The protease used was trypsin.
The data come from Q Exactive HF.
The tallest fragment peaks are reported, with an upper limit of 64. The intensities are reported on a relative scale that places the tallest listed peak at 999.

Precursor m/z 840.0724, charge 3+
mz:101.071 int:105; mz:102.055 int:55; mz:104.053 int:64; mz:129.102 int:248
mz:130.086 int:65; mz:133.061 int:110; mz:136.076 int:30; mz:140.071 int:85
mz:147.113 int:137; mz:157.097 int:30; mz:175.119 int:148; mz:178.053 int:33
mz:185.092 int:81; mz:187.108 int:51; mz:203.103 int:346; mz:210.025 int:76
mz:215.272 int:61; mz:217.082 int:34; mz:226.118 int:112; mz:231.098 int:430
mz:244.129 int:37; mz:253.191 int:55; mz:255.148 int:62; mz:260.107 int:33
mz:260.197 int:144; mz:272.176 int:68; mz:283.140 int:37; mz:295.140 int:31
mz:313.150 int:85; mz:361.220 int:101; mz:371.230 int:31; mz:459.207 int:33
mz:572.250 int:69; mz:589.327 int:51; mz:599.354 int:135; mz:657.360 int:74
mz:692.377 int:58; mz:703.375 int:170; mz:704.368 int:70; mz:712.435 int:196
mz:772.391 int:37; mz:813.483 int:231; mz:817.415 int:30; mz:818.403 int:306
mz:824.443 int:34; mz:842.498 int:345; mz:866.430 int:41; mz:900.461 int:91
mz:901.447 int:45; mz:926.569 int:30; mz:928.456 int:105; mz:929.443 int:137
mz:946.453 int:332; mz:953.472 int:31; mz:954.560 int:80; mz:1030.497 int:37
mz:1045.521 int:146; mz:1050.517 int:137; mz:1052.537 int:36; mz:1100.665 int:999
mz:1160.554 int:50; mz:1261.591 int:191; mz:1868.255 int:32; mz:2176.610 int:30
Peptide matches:
1. TEIDKPSQMQVTDVQDNS[+27.9949]ISVR (85%)
2. other (15%)
Molecular formula: C103H172N30O41S
Mass error: -2.5 ppm
Backbone bonds with an ion: 12 of 21
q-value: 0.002
Order not fixed by the main ion series: T1-E2, I3-D4, K5-M9, Q10-V11, S18-I19, S20-V21
Fragment ions:
y1: 175.119
y3: 361.220
y5: 589.327
y6: 703.375
y7: 818.403
y8: 946.453
y9: 1045.521
y10: 1160.554
y11: 1261.591
b2: 231.098
b4: 459.207
b9: 1030.497
y8-H2O: 928.456
y8-NH3: 929.443
a2: 203.103
internal PSQ-H2O: 295.140
internal PSQ: 313.150
internal PSQMQ: 572.250
Imm-Q: 101.071
Imm-E: 102.055
Imm-M: 104.053